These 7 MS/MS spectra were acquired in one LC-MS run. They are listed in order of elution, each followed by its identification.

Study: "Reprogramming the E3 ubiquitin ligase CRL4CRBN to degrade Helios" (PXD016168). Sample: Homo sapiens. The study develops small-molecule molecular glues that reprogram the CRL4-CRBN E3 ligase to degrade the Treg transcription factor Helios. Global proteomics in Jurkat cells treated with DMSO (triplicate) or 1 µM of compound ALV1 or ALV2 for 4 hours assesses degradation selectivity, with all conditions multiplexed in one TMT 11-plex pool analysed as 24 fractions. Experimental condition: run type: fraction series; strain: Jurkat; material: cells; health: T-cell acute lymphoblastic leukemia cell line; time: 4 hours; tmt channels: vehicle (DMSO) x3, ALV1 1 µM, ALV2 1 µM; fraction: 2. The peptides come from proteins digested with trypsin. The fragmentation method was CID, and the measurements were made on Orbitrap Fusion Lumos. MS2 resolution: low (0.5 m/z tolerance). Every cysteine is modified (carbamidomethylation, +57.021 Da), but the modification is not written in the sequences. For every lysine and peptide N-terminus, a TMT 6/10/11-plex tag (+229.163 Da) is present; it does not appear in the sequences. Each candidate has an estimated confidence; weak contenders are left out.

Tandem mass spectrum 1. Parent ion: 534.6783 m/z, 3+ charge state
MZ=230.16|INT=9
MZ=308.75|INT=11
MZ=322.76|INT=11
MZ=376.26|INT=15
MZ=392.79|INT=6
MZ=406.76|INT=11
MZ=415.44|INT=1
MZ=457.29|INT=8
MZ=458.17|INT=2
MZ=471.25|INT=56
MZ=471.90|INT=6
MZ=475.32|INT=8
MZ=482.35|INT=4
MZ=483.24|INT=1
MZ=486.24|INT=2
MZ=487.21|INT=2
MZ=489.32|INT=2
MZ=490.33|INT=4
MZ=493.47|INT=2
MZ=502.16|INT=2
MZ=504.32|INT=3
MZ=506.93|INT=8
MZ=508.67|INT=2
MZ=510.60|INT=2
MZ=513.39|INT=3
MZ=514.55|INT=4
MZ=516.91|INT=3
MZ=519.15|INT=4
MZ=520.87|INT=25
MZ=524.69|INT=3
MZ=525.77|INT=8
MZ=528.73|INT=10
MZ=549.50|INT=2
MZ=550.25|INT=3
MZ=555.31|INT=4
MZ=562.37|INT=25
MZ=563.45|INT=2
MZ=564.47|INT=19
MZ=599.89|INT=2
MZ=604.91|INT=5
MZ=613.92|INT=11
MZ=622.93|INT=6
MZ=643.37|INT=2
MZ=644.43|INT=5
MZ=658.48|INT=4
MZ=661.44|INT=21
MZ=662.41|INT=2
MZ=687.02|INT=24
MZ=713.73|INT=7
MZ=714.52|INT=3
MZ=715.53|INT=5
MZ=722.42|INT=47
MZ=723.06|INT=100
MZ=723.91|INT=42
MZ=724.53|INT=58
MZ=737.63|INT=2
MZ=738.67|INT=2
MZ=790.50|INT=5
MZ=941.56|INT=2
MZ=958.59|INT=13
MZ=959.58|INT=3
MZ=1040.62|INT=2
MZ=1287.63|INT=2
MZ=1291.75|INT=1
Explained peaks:
376.26	y1
475.32	y2
562.37	y3
661.44	y4
790.50	y5
958.59	y7
658.48	y8 2+
644.43	b2
406.76	b4 2+
941.56	b5
471.25	b5 2+
1040.62	b6
520.87	b6 2+
564.47	b7 2+
613.92	b8 2+
457.29	y2-H2O
724.53	b3-NH3
555.31	b7-H2O 2+
604.91	b8-H2O 2+
322.76	b2 2+ or y4-NH3 2+
528.73	p-H2O 3+
458.17	y2-H2O isotope
563.45	y3 isotope
662.41	y4 isotope
959.58	y7 isotope
Likeliest peptide: GKPAEVSVK
Match confidence: 99%
Other contenders: none close
Monoisotopic mass: 1601.0121 Da; Error: +0.6 ppm; Bonds covered: 7 of 8; Observed mass: 1601.013 Da

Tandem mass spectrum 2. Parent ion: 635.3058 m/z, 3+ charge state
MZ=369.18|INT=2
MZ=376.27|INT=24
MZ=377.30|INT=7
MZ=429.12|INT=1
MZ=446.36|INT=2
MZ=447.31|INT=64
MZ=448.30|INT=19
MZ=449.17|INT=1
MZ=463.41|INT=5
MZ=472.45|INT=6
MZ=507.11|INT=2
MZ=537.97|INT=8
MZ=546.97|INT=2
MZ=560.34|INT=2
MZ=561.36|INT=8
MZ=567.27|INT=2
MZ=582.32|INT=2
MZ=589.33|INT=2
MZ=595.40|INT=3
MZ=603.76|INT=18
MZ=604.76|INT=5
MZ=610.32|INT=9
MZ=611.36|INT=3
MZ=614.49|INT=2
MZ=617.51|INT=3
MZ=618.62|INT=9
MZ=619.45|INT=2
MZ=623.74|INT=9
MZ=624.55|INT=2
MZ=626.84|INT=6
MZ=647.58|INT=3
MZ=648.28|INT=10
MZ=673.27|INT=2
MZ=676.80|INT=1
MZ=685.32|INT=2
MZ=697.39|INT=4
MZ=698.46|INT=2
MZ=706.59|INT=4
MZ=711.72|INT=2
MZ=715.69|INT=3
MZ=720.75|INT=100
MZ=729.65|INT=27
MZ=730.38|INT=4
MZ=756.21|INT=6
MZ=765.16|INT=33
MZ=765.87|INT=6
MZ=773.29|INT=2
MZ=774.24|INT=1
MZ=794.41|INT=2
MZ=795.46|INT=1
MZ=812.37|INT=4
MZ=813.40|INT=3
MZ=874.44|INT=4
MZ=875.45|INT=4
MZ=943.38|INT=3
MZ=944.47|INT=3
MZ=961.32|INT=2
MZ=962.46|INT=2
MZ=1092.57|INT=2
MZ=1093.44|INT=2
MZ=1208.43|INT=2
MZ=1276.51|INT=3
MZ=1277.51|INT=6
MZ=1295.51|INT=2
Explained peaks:
376.27	y1
447.31	y2
610.32	y3
697.39	y4
812.37	y5
623.74	y9 2+
561.36	b3
874.44	b6
961.32	b7
546.97	b8 2+
765.16	b12 2+
595.40	b9-H2O 2+
1276.51	b10-H2O
720.75	b11-H2O 2+ or y11-H2O 2+
729.65	b11 2+ or y11 2+
377.30	y1 isotope
448.30	y2 isotope
611.36	y3 isotope
Likeliest peptide: SEDPDTSMDSYAK
Match confidence: 99%
Other contenders: none close
Monoisotopic mass: 1902.8923 Da; Error: +1.7 ppm; Bonds covered: 9 of 12; Observed mass: 1902.896 Da

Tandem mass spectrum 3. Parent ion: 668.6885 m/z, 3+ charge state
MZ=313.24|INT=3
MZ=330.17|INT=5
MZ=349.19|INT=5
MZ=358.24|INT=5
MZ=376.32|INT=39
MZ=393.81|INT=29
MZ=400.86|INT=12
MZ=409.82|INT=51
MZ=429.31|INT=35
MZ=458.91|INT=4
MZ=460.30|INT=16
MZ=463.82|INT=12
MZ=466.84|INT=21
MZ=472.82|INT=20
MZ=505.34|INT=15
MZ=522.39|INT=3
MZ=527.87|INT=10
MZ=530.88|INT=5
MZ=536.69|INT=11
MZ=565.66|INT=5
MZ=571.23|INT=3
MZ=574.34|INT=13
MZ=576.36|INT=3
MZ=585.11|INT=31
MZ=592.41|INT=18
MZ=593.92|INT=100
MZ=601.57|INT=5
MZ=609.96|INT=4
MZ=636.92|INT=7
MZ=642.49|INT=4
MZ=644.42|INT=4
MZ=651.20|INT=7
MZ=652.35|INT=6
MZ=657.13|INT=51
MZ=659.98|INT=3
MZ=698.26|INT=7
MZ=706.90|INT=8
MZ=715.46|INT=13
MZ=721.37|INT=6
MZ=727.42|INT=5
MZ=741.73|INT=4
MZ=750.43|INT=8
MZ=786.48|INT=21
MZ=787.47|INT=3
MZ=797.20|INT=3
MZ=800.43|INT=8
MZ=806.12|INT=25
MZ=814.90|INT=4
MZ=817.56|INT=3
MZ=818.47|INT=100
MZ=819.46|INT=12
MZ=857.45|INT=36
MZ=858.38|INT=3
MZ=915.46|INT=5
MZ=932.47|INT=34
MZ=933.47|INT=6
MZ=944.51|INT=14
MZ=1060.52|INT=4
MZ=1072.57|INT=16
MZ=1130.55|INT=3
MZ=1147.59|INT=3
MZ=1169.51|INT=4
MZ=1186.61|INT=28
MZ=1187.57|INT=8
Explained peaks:
376.32	y1
505.34	y2
592.41	y3
721.37	y4
818.47	y5
409.82	y5 2+
932.47	y6
466.84	y6 2+
1060.52	y7
530.88	y7 2+
1147.59	y8
609.96	y9 2+
460.30	b2
644.42	b4
715.46	b5
786.48	b6
393.81	b6 2+
857.45	b7
429.31	b7 2+
944.51	b8
472.82	b8 2+
1072.57	b9
536.69	b9 2+
1186.61	b10
593.92	b10 2+
642.49	b11 2+
706.90	b12 2+
750.43	b13 2+
814.90	b14 2+
800.43	y5-H2O
915.46	y6-NH3
1130.55	y8-NH3
463.82	b8-H2O 2+
527.87	b9-H2O 2+
585.11	b10-H2O 2+
806.12	b14-H2O 2+
574.34	y8 2+ or y3-H2O
787.47	b6 isotope
819.46	y5 isotope
858.38	b7 isotope
933.47	y6 isotope
1187.57	b10 isotope
Likeliest peptide: MVPSAAASQNPESEK
Match confidence: 99%
Other contenders: none close
Monoisotopic mass: 2003.0399 Da; Error: +1.9 ppm; Bonds covered: 12 of 14; Observed mass: 2003.044 Da

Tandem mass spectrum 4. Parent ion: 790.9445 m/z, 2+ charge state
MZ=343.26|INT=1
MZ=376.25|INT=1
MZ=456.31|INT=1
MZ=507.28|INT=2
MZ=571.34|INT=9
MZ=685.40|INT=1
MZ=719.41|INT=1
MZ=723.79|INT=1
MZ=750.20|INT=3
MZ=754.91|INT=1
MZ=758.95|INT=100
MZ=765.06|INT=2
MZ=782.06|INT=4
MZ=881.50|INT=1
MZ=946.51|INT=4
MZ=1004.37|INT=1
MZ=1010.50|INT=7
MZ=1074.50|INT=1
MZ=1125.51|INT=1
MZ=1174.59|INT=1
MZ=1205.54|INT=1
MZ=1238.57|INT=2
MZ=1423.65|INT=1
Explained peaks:
376.25	y1
507.28	y2
1010.50	y6
343.26	b1
456.31	b2
571.34	b3
685.40	b4
1074.50	b7
1205.54	b8
782.06	p-H2O 2+
Likeliest peptide: ILDNLM(ox)EMK
Match confidence: 99%
Other contenders: none close
Monoisotopic mass: 1579.8719 Da; Error: +1.6 ppm; Bonds covered: 6 of 8; Observed mass: 1579.874 Da

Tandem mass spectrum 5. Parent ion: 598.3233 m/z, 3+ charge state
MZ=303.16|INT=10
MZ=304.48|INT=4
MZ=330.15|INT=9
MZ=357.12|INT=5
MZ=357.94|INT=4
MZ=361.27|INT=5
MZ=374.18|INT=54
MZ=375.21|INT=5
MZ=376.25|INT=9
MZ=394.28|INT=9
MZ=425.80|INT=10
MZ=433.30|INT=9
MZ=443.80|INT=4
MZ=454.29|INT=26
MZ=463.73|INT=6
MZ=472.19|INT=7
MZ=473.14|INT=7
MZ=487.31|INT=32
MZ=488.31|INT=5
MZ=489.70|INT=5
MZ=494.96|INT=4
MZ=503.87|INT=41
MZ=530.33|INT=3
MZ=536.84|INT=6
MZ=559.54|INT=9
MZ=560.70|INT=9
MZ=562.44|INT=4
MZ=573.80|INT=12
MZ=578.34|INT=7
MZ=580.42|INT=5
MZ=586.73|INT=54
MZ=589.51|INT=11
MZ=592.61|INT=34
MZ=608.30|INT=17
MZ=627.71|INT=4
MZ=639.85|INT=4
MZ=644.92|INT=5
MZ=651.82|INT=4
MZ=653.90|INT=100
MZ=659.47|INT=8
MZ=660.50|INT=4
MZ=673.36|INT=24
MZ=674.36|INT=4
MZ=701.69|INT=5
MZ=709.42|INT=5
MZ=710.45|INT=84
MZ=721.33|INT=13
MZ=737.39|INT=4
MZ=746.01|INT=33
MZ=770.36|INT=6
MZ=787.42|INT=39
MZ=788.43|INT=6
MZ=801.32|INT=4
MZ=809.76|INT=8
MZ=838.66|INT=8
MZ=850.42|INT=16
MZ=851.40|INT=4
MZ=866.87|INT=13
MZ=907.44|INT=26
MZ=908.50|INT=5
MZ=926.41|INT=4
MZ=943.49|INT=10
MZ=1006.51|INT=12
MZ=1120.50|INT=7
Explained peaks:
303.16	y2
374.18	y3
487.31	y4
673.36	y5
787.42	y6
394.28	y6 2+
443.80	y7 2+
943.49	y8
472.19	y8 2+
536.84	y9 2+
608.30	b3
721.33	b4
850.42	b5
425.80	b5 2+
907.44	b6
454.29	b6 2+
1006.51	b7
503.87	b7 2+
1120.50	b8
653.90	b9 2+
710.45	b10 2+
746.01	b11 2+
809.76	b12 2+
357.12	y3-NH3
770.36	y6-NH3
926.41	y8-NH3
592.61	p-H2O 3+
375.21	y3 isotope
488.31	y4 isotope
674.36	y5 isotope
788.43	y6 isotope
851.40	b5 isotope
908.50	b6 isotope
Likeliest peptide: SYQLEGVNWLAQR
Match confidence: 99%
Other contenders: none close
Monoisotopic mass: 1791.9471 Da; Error: +0.6 ppm; Bonds covered: 10 of 12; Observed mass: 1791.948 Da

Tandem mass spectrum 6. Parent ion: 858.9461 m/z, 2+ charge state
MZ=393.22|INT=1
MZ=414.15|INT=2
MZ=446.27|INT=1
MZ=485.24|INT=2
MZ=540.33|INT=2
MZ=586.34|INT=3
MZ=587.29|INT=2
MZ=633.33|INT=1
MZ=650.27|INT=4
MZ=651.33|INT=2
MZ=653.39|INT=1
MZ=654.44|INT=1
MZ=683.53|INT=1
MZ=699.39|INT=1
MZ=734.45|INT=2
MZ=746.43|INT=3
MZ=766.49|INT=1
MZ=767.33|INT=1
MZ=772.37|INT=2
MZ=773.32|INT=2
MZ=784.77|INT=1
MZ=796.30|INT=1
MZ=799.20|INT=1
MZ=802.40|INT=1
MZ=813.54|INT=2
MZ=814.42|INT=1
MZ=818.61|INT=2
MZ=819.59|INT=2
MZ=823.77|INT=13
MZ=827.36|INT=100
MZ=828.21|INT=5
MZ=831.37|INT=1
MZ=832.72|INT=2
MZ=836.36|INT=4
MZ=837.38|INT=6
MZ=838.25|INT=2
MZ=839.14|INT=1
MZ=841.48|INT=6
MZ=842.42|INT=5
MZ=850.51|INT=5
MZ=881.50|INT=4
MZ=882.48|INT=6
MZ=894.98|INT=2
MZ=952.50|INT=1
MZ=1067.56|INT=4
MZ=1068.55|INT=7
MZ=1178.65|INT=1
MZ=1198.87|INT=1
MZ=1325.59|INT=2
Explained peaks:
650.27	y5
836.36	y7
881.50	b5
1067.56	b7
Likeliest peptide: YFLLDADM(ox)QSLR
Match confidence: 90%
Other contenders: none close
Monoisotopic mass: 1715.8755 Da; Error: +1.2 ppm; Bonds covered: 2 of 11; Observed mass: 1715.878 Da

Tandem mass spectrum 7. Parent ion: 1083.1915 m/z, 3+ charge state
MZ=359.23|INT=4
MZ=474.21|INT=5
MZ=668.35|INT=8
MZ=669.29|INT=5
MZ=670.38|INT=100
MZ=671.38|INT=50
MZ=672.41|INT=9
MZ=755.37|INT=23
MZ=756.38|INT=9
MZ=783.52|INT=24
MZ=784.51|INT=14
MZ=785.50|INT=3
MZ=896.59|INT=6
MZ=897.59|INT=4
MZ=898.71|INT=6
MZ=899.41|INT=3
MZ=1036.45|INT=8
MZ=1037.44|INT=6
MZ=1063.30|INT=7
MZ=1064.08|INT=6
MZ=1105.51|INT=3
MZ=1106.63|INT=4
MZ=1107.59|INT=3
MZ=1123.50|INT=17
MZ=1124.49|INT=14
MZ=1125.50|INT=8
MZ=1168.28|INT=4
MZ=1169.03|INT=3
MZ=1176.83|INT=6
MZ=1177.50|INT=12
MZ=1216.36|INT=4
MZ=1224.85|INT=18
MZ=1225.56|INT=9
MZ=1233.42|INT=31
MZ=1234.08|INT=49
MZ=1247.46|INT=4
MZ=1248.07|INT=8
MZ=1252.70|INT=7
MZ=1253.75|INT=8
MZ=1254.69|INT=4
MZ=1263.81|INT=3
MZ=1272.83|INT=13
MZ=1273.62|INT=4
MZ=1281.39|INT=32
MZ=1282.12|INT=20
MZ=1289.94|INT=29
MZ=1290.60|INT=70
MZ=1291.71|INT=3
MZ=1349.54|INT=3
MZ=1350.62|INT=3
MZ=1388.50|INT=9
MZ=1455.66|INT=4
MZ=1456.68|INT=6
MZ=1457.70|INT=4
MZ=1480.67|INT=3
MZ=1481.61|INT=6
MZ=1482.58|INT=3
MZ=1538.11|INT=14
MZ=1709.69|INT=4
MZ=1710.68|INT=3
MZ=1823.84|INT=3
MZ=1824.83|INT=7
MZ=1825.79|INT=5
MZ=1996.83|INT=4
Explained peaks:
359.23	y3
474.21	y4
670.38	y6
783.52	y7
896.59	y8
1252.70	y11
1063.30	y19 2+
1106.63	y20 2+
1290.60	y24 2+
668.35	b3
755.37	b4
1036.45	b7
1123.50	b8
1349.54	b10
1480.67	b11
898.71	b14 2+
1176.83	b19 2+
1233.42	b20 2+
1289.94	b21 2+
1105.51	b8-H2O
1282.12	y24-NH3 2+ or y24-H2O 2+
669.29	b3 isotope
671.38	y6 isotope
756.38	b4 isotope
784.51	y7 isotope
897.59	y8 isotope
1037.44	b7 isotope
1124.49	b8 isotope
1350.62	b10 isotope
Likeliest peptide: CYDSPPSSPEMNNSSINNQLLPVDAIR
Match confidence: 90%
Other contenders: none close
Monoisotopic mass: 3246.5488 Da; Error: +1.2 ppm; Bonds covered: 13 of 26; Observed mass: 3246.553 Da